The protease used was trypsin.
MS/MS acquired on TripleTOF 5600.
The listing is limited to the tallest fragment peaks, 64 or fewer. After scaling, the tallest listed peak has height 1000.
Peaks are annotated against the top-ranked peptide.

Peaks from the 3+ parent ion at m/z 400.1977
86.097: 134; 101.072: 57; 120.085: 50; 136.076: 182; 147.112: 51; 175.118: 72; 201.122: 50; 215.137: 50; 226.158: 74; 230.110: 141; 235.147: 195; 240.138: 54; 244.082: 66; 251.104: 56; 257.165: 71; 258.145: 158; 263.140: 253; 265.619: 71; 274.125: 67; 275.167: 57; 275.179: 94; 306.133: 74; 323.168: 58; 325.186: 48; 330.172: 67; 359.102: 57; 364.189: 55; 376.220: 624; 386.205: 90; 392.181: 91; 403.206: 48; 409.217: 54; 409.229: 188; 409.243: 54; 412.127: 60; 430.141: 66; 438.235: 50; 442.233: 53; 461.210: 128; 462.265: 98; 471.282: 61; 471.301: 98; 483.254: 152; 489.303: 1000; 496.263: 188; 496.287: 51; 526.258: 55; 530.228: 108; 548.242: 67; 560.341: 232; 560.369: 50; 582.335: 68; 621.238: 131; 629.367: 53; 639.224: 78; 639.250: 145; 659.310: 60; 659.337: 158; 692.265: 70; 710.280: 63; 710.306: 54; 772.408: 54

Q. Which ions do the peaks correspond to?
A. 147.112 -> y1, 275.167 -> y2, 376.220 -> y3, 489.303 -> y4, 560.341 -> y5, 263.140 -> b2, 392.181 -> b3, 639.250 -> b5, 710.280 -> b6, 258.145 -> y2-NH3, 471.301 -> y4-H2O, 629.367 -> y6-H2O, 621.238 -> b5-H2O, 692.265 -> b6-H2O, 235.147 -> a2, 364.189 -> a3, 215.137 -> int. LT, 86.097 -> L/I immonium, 101.072 -> Q immonium, 136.076 -> Y immonium

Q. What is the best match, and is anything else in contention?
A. YVEC(+57.02)SALTQK
Assignment confidence: secure, 99%

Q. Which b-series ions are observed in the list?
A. b2, b3, b5 and b6.

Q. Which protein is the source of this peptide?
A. Cell division control protein 42 homolog (CDC42, P60953), residues 154 to 163; number of other genes with the same peptide: 1.

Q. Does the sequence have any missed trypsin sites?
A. Zero missed sites.

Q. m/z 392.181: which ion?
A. m/z 392.181 = b3; the first 3 residues (YVE), charge 1+.